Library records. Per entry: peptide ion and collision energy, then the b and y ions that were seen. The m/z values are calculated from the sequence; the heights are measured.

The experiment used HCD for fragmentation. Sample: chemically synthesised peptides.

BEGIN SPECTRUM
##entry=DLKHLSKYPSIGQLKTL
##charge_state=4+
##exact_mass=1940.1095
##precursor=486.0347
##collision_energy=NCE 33
      M/Z Abundance Annotation
  132.102      1000      y(1)
  229.118       120      b(2)
  233.150       150      y(2)
  237.668        20    y(4)++
  247.640        40    b(4)++
  304.182        10    b(5)++
  329.187        10   b(8)+++
  330.208        20    y(6)++
  347.698        20    b(6)++
  357.213        20      b(3)
  361.245       230      y(3)
  361.538        30   b(9)+++
  390.549        90  b(10)+++
  411.745        40    b(7)++
  474.329       200      y(4)
  478.792        20    y(9)++
  493.277       200    b(8)++
  494.272       120      b(4)
  541.803        50    b(9)++
  570.330        30  b(15)+++
  585.319       330   b(10)++
  602.387        40      y(5)
  607.356       100      b(5)
  609.368        20  y(16)+++
  624.372        40   y(11)++
  641.861        50   b(11)++
  659.409       240      y(6)
  670.372        30   b(12)++
  694.388        40      b(6)
  734.401        30   b(13)++
  772.493        20      y(7)
  790.943        20   b(14)++
  822.483        20      b(7)
  985.547        40      b(8)
END SPECTRUM

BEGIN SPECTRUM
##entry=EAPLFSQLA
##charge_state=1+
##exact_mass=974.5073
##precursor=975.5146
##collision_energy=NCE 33
      M/Z Abundance Annotation
  201.087       342      b(2)
  298.140       583      b(3)
  411.224       709      b(4)
  558.292       620      b(5)
  773.383       342      b(7)
  775.435      1000      y(7)
  886.467       367      b(8)
END SPECTRUM

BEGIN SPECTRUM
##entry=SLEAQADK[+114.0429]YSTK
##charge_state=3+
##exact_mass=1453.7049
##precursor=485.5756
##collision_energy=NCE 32
      M/Z Abundance Annotation
  147.113       260      y(1)
  201.123       510      b(2)
  248.160       250      y(2)
  330.166        90      b(3)
  335.193       440      y(3)
  401.203        50      b(4)
  498.256       510      y(4)
  563.280       110    y(9)++
  740.394       360      y(5)
  855.421       530      y(6)
  926.458      1000      y(7)
 1054.516       130      y(8)
 1125.553        60      y(9)
END SPECTRUM

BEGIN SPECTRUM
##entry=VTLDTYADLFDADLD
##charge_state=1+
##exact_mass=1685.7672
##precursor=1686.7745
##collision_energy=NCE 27
      M/Z Abundance Annotation
  429.234       160      b(4)
  693.345       350      b(6)
  695.288       140      y(6)
  764.383       290      b(7)
  808.372       200      y(7)
  879.409      1000      b(8)
  992.494       590      b(9)
 1139.562       190     b(10)
 1254.589       160     b(11)
 1325.626       220     b(12)
 1440.653       160     b(13)
END SPECTRUM

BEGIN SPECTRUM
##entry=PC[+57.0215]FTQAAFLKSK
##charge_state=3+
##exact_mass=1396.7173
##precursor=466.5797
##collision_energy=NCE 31
      M/Z Abundance Annotation
  147.113       170      y(1)
  234.145       350      y(2)
  238.166        30    y(4)++
  258.091       440      b(2)
  311.700       280    y(5)++
  347.218       180    y(6)++
  362.240       500      y(3)
  382.737        60    y(7)++
  405.159       290      b(3)
  475.324       640      y(4)
  497.290        30    y(9)++
  506.207       420      b(4)
  570.824        40   y(10)++
  622.392      1000      y(5)
  634.265       570      b(5)
  650.840       100   y(11)++
  693.429       660      y(6)
  705.302       440      b(6)
  764.466       400      y(7)
  776.340        90      b(7)
  892.525        50      y(8)
  923.408        20      b(8)
  993.573        60      y(9)
END SPECTRUM